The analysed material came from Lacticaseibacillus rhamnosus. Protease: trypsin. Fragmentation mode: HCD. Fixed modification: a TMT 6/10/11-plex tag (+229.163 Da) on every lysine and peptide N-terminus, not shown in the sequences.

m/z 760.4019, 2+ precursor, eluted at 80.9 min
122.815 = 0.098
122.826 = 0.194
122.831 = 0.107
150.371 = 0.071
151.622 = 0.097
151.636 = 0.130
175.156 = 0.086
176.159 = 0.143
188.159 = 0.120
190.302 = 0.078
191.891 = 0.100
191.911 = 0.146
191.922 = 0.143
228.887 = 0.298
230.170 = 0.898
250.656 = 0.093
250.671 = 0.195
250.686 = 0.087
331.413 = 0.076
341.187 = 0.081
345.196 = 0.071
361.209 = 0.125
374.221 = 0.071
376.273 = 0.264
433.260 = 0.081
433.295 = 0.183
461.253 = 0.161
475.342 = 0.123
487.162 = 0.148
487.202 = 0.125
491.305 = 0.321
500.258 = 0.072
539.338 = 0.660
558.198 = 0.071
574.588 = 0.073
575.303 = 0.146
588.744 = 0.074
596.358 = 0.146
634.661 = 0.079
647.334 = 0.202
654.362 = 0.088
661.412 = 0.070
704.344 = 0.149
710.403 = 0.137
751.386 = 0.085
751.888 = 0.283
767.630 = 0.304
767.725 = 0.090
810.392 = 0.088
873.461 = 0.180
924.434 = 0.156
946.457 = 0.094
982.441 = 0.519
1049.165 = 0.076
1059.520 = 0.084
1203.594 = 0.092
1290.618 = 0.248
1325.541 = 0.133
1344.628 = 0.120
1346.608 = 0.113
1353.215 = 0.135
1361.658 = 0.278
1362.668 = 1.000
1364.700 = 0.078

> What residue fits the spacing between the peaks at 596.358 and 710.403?
With a residue mass of 114.043, asparagine (N) matches the gap of 114.045.

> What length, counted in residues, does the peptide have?
A total of 9 residues.

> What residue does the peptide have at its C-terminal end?
That is lysine (K).

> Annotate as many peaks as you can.
376.273 y1 | 433.295 y2 | 596.358 y3 | 710.403 y4 | 873.461 y5 | 1203.594 y8 | 374.221 b2 | 461.253 b3 | 647.334 b4 | 810.392 b5 | 924.434 b6 | 433.260 a3 | 751.386 precursor-H2O++ | 751.888 precursor-NH3++ | 230.170 tag ion

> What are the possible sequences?
SGSWYNYGK
Reliability: 99%

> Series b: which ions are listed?
b2, b3, b4, b5 and b6.

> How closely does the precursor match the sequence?
Error in ppm: +1.3 (calculated m/z 760.4009).

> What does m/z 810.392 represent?
m/z 810.392 is due to b5, that is, the first 5 residues (SGSWY), charge 1+.

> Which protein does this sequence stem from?
Protein RecA (recA, A0A7Y7UJG0), residues 304 to 312.